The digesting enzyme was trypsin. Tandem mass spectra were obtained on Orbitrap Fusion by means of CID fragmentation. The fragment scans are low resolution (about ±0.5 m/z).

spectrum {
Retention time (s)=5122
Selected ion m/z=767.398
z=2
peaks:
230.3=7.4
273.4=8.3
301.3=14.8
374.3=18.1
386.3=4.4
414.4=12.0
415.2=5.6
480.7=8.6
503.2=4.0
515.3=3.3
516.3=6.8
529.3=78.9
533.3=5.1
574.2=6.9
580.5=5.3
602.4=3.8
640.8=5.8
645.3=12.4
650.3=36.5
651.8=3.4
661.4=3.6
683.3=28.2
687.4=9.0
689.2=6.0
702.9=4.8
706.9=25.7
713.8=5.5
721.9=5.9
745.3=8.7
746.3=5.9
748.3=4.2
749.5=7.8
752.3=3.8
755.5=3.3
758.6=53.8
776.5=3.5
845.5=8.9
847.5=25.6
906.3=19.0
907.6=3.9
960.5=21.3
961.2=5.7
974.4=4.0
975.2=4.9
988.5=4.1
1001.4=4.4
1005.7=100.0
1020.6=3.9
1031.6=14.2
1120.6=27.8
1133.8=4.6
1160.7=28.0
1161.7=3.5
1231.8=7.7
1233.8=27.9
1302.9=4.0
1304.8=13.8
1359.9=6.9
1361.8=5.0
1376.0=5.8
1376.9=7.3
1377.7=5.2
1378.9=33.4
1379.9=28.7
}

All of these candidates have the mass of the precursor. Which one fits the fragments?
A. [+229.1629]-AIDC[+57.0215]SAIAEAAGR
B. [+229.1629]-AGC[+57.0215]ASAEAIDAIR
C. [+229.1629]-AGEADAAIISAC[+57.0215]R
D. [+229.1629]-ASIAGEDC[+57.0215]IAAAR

Chosen: A ([+229.1629]-AIDC[+57.0215]SAIAEAAGR). Counting the matched b and y ions gives 21 for A, 3 for B, 3 for C and 7 for D.

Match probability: 0.99
Peak identities: 273.4: a1, 301.3: b1, 374.3: y4, 386.3: a2, 414.4: b2, 529.3: b3, 661.4: a4, 687.4: y7, 776.5: b5, 845.5: y9, 847.5: b6, 960.5: b7, 988.5: y10-NH3, 1005.7: y10, 1031.6: b8, 1120.6: y11, 1160.7: b9, 1161.7: b9 isotope, 1231.8: b10, 1233.8: y12, 1359.9: b12